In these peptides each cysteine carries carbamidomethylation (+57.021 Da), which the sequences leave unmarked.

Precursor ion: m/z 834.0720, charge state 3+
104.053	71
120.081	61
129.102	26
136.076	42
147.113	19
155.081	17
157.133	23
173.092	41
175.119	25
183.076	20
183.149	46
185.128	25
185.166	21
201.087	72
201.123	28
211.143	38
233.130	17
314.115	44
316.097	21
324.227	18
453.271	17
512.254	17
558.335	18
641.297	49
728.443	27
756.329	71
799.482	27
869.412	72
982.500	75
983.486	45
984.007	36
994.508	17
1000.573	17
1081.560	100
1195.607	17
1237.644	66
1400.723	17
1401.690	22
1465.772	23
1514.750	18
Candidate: EAMSDPLLENYGVVLLDEAHER
Confidence: very strong, 99%
Formula: C108H170N28O38S | Calculated mass: 2499.1952 Da | Explained intensity: 67% | Backbone bonds with an ion: 12 of 21 | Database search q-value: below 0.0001 | Source protein: RNA helicase (DPMN_098308, A0A9D4LDF8) | Precursor neutral mass: 2499.194 Da | Order not shown by the fragments: E1-A2, M3-D5, P6-E9, G12-V13, A19-E21
Peak assignments: [(104.053, "M immonium"), (136.076, "Y immonium"), (173.092, "a2"), (175.119, "y1"), (183.076, "b2-H2O"), (183.149, "internal PL-CO"), (201.087, "b2"), (211.143, "internal PL"), (314.115, "b3-H2O"), (324.227, "internal PLL"), (453.271, "internal PLLE"), (512.254, "y4"), (641.297, "y5"), (756.329, "y6"), (869.412, "y7"), (982.500, "y8"), (984.007, "y17++"), (1081.560, "y9"), (1237.644, "y11"), (1400.723, "y12"), (1514.750, "y13")]

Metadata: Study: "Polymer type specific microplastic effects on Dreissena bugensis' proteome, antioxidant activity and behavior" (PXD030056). Source organism: Dreissena rostriformis bugensis. Recorded for this sample: material: digestive gland. Digested with trypsin. The spectra were recorded on Q Exactive HF-X.